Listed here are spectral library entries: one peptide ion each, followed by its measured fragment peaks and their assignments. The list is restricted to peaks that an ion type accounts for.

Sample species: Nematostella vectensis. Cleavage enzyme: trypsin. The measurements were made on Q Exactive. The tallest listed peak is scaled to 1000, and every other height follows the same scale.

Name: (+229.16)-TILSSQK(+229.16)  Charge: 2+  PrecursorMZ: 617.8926
101.071[39] (Q immonium)
230.170[1000] (tag ion)
303.222[137] (a1)
331.217[505] (b1)
376.275[260] (y1)
416.306[127] (a2)
426.290[58] (b2-H2O)
444.301[404] (b2)
504.333[121] (y2)
529.389[48] (a3)
557.384[317] (b3)
591.365[214] (y3)
626.404[21] (b4-H2O)
644.416[199] (b4)
678.396[480] (y4)
703.452[26] (a5)
713.438[37] (b5-H2O)
731.448[85] (b5)
791.480[387] (y5)
831.512[31] (a6)
841.496[39] (b6-H2O)
859.506[88] (b6)
904.563[234] (y6)
Confidence: secure, 99%

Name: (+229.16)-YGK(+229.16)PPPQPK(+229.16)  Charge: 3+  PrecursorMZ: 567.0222
101.071[40] (Q immonium)
136.075[68] (Y immonium)
167.118[30] (int PP-CO)
195.112[55] (int PP)
226.118[69] (int PQ)
230.170[1000] (tag ion)
323.171[42] (int PPQ)
365.238[60] (a1)
376.275[148] (y1)
393.233[107] (b1)
415.286[52] (int GK(+229.16))
420.223[101] (int PPPQ)
473.328[1000] (y2)
583.375[32] (y3-H2O)
698.438[297] (y4)
779.516[466] (a3)
795.491[521] (y5)
807.511[825] (b3)
876.569[123] (a4)
892.543[463] (y6)
904.564[152] (b4)
973.621[213] (a5)
1001.617[32] (b5)
1198.731[129] (a7)
1226.727[263] (b7)
1306.823[50] (y8)
Confidence: secure, 99%

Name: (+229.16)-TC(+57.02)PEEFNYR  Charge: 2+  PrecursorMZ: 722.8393
102.055[92] (E immonium)
112.087[113] (R-NH3 immonium)
120.080[384] (F immonium)
133.042[75] (C(cam) immonium)
136.075[427] (Y immonium)
158.091[175] (y1-NH3)
175.118[628] (y1)
227.102[104] (int PE)
230.169[1000] (tag ion)
262.117[53] (int FN)
303.221[164] (a1)
321.154[170] (y2-NH3)
331.216[301] (b1)
338.180[133] (y2)
356.143[137] (int PEE)
435.197[106] (y3-NH3)
452.222[66] (y3)
463.251[187] (a2)
473.235[52] (b2-H2O)
491.246[443] (b2)
599.290[343] (y4)
689.343[76] (a4)
717.340[269] (b4)
728.332[201] (y5)
818.387[105] (a5)
846.381[465] (b5)
954.425[446] (y7)
965.453[71] (a6)
993.451[170] (b6)
1079.492[51] (a7)
1107.490[239] (b7)
1114.457[263] (y8)
Confidence: secure, 99%

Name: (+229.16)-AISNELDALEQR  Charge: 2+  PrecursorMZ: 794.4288
101.071[43] (Q immonium)
102.055[50] (E immonium)
112.087[64] (R-NH3 immonium)
157.107[30] (y1-H2O)
158.092[111] (y1-NH3)
175.118[451] (y1)
185.128[30] (int AL)
229.117[43] (int LD)
230.169[600] (tag ion)
240.097[56] (int EQ-H2O)
243.133[32] (int EL)
258.107[29] (int EQ)
273.211[266] (a1)
285.165[42] (y2-H2O)
286.149[164] (y2-NH3)
300.154[23] (int LDA)
301.206[677] (b1)
303.176[705] (y2)
386.294[154] (a2)
414.289[354] (b2)
415.192[33] (y3-NH3)
432.218[49] (y3)
473.326[26] (a3)
501.321[121] (b3)
545.301[49] (y4)
587.368[25] (a4)
597.352[25] (b4-H2O)
599.311[32] (y5-NH3)
615.363[137] (b4)
616.338[1000] (y5)
716.410[84] (a5)
731.364[75] (y6)
744.405[340] (b5)
844.448[141] (y7)
857.488[120] (b6)
954.503[42] (b7-H2O)
955.485[48] (b7-NH3)
972.514[625] (b7)
973.489[67] (y8)
1025.541[22] (b8-H2O)
1043.552[312] (b8)
1070.505[30] (y9-NH3)
1087.533[77] (y9)
1156.642[125] (b9)
1174.564[327] (y10)
1285.677[159] (b10)
1287.646[207] (y11)
Confidence: secure, 99%

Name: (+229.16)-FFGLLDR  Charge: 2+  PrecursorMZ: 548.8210
112.087[94] (R-NH3 immonium)
120.080[76] (F immonium)
157.108[18] (y1-H2O)
158.092[137] (y1-NH3)
171.112[19] (int GL)
175.118[1000] (y1)
201.122[16] (int LD-CO)
205.096[15] (int FG)
229.118[25] (int LD)
230.169[462] (tag ion)
273.118[132] (y2-NH3)
284.195[12] (int GLL)
290.144[32] (y2)
318.179[47] (int FGL)
349.242[110] (a1)
377.237[201] (b1)
386.202[49] (y3-NH3)
403.227[22] (y3)
496.310[25] (a2)
524.304[71] (b2)
539.813[25] (precursor-H2O²⁺)
556.305[14] (y5-NH3)
573.333[68] (y5)
581.326[287] (b3)
666.414[143] (a4)
694.409[377] (b4)
703.374[15] (y6-NH3)
720.400[146] (y6)
779.495[20] (a5)
807.492[71] (b5)
922.523[185] (b6)
Confidence: secure, 99%

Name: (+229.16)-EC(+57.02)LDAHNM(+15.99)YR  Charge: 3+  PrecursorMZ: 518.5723
110.071[1000] (H immonium)
112.087[35] (R-NH3 immonium)
133.042[52] (C(cam) immonium)
136.075[58] (Y immonium)
158.092[45] (y1-NH3)
175.118[151] (y1)
181.107[79] (int AH-CO)
209.102[158] (int AH)
229.117[18] (int LD)
230.169[75] (tag ion)
252.108[39] (int HN)
321.154[52] (y2-NH3)
331.216[33] (a1)
359.211[122] (b1)
421.217[130] (y3-CH4SO)
491.245[33] (a2)
599.257[141] (y4)
604.329[45] (a3)
632.324[84] (b3)
672.317[369] (y5-CH4SO)
736.315[141] (y5)
743.354[150] (y6-CH4SO)
747.350[674] (b4)
790.393[38] (a5)
807.351[58] (y6)
818.387[234] (b5)
858.380[62] (y7-CH4SO)
927.448[75] (a6)
955.446[70] (b6)
1131.493[23] (y9-CH4SO)
1152.523[15] (b8-CH4SO)
Confidence: secure, 99%